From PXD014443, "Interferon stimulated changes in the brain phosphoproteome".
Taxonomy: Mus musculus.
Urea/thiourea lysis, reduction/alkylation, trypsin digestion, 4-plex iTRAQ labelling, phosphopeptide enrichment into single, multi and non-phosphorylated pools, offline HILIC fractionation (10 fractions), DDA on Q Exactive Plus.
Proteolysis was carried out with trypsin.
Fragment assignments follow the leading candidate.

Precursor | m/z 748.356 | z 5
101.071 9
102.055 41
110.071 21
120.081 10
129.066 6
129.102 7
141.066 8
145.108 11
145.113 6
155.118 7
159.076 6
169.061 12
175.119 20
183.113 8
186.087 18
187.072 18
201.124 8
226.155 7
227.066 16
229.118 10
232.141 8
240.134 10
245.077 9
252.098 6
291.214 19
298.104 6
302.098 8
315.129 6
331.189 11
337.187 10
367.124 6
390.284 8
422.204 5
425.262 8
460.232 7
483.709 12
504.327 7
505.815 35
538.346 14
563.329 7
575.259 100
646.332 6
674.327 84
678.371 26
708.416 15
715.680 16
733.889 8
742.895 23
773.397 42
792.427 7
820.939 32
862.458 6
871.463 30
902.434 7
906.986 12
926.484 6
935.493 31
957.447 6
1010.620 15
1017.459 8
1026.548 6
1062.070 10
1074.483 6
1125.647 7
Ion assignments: y1 +R (175.119), y3 +HL (425.262), y4 +L (538.346), y7 +K[iTRAQ4plex]AE (1010.620), y7^2 (505.815), y8 +D (1125.647), y8^2 (563.329), y10^2 +TE (678.371), y11^2 +E (742.895), y12^2 +V (792.427), y13^2 +G (820.939), y14^2 +T (871.463), y15^2 +A (906.986), y16^2 +G (935.493), b1 +[iTRAQ4plex]-W (331.189), b2 +E (460.232), b3 +D (575.259), b4 +V (674.327), b5 +V (773.397), b6 +E (902.434), b7 +D (1017.459), b8 +G (1074.483), y11-H2O^2 (733.889), y14-H2O^2 (862.458), y16-H2O^2 (926.484), y18-H3PO4^2 (1026.548), y19-H3PO4^2 (1062.070), a4 (646.332), GA internal (129.066), TG-H2O internal (141.066), TG internal (159.076), GE-H2O internal (169.061), GQ internal (186.087), GE internal (187.072), VE-CO internal (201.124), ED-H2O internal (227.066), VE internal (229.118), ED internal (245.077), EDG internal (302.098), EGQ internal (315.129), Q immonium (101.071), E immonium (102.055), H immonium (110.071), cleaved tag (145.108)
Possible peptides:
* [iTRAQ4plex]-WEDVVEDGEGQEAS[Phospho]LGATGVETEDK[iTRAQ4plex]AELHLR	0.95
Modified residues: an iTRAQ 4-plex tag on the N-terminus, phosphorylation on S14 and an iTRAQ 4-plex tag on K25
Share of listed intensity explained: 81%
Bonds covered: 20 of 30
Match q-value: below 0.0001
Protein: Nestin (Nes, Q6P5H2)
Location: 1233-1263
Measured neutral mass: 3736.744 Da